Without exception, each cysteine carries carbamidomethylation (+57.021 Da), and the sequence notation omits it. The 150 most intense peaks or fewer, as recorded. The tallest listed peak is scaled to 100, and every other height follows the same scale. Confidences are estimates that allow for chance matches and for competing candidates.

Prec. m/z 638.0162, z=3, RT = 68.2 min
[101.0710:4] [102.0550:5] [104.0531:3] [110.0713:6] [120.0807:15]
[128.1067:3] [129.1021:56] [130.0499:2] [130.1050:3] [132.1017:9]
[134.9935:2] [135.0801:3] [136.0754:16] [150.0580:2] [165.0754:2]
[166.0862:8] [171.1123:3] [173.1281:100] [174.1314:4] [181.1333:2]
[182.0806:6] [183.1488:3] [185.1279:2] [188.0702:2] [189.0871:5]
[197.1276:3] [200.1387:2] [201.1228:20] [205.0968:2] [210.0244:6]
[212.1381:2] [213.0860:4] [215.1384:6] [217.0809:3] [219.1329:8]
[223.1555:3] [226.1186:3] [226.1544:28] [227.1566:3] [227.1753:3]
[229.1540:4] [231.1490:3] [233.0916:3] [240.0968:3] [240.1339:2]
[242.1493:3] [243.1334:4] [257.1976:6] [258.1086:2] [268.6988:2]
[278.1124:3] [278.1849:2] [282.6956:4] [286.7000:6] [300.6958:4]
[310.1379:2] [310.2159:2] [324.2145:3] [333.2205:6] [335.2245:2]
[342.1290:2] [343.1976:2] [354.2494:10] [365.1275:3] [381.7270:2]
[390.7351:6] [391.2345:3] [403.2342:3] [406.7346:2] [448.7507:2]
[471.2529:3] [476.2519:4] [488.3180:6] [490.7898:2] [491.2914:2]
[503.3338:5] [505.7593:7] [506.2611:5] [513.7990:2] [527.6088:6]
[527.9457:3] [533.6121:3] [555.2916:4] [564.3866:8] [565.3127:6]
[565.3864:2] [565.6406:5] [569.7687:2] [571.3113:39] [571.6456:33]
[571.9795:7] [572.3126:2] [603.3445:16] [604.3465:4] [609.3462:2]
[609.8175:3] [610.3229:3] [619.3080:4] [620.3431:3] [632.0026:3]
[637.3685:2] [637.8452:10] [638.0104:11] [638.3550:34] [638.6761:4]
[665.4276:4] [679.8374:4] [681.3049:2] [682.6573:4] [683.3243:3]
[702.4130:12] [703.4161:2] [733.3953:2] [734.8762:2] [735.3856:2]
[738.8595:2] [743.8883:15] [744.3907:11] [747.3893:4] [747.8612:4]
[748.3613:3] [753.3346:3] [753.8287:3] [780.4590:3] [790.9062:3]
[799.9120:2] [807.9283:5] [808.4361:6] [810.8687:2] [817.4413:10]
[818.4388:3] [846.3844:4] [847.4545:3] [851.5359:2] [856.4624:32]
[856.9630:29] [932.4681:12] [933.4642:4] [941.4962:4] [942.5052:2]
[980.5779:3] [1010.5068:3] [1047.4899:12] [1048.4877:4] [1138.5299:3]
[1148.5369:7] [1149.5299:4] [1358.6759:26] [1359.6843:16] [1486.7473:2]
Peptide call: SLPKKPITDDDVDRISL, high
Modifications: none
Chemical formula: C83H142N22O29
Monoisotopic mass: 1911.0313 Da
Error: -2.4 ppm
Backbone bonds with an ion: 14 of 16
From protein: Coatomer subunit beta (COPB1, P53618)
Residues: 599-615
Precursor neutral mass: 1911.027 Da
Peptide ends: one end was not made by the enzyme
Stretches of unproven order: S1-L2, P6-I7
Fragment annotation:
  132.1017 y1 +L
  219.1329 y2 +S
  488.3180 y4 +RI
  603.3445 y5 +D
  702.4130 y6 +V
  817.4413 y7 +D
  932.4681 y8 +D
  1047.4899 y9 +D
  1148.5369 y10 +T
  1358.6759 y12 +PI
  679.8374 y12 2+
  743.8883 y13 2+ +K
  807.9283 y14 2+ +K
  856.4624 y15 2+ +P
  571.3113 y15 3+
  201.1228 b2 +SL
  980.5779 b9
  490.7898 b9 2+
  790.9062 b14 2+
  847.4545 b15 2+ +I
  343.1976 y6-NH3 2+
  734.8762 y13-H2O 2+
  735.3856 y13-NH3 2+
  173.1281 a2
  189.0871 int(TD-CO)
  197.1276 int(IT-H2O)
  215.1384 int(IT)
  217.0809 int(TD)
  226.1544 int(PK)
  257.1976 int(KK)
  354.2494 int(PKK)
  564.3866 int(PKKPI)
  665.4276 int(PKKPIT)
  174.1314 a2 M+1
  227.1566 int(PK) M+1
  491.2914 b9 2+ M+1
  565.3864 int(PKKPI) M+1
  571.6456 y15 3+ M+1
  571.9795 y15 3+ M+2
  572.3126 y15 3+ M+3
  604.3465 y5 M+1
  703.4161 y6 M+1
  744.3907 y13 2+ M+1
  808.4361 y14 2+ M+1
  818.4388 y7 M+1
  856.9630 y15 2+ M+1
  933.4642 y8 M+1
  1048.4877 y9 M+1
  1359.6843 y12 M+1

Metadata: The sample is from Homo sapiens. Experimental condition: material: prefrontal cortex, sarkosyl-insoluble filament extract; clinical group: FTLD-TDP type C; extract: sarkosyl-insoluble, chymotrypsin digest; fraction: 2. The peptides result from digestion with chymotrypsin. Spectra from Q Exactive Plus, fragmentation method HCD.